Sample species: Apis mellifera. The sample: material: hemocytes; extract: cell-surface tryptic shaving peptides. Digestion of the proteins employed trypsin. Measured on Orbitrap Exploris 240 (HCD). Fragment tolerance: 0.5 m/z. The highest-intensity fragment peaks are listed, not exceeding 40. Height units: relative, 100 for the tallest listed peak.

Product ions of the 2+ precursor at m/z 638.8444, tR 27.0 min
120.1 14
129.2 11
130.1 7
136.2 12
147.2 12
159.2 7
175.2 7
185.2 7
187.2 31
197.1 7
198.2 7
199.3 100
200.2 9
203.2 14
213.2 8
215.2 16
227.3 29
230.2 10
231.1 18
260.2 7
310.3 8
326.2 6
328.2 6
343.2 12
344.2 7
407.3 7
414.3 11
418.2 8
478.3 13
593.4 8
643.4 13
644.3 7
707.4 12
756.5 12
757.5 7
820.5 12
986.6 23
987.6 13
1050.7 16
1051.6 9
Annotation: a2 199.3 | b2 227.3 | y9 1050.7 | y4 478.3 | y1 147.2 | y7 820.5 | y6 707.4 | y1-H2O 129.2 | y9 13C 1051.6 | y5 593.4 | b3-H2O 310.3 | y3 407.3 | y2 260.2 | b3 328.2
Sequence: LITELNDAM[Oxidation]LK (0.99)
Molecular formula: C55H97N13O19S
Calculated mass: 1275.6744 Da
Intensity explained: 46%
Species: Apis mellifera
Precursor neutral mass: 1275.674 Da
Order not fixed by the main ion series: none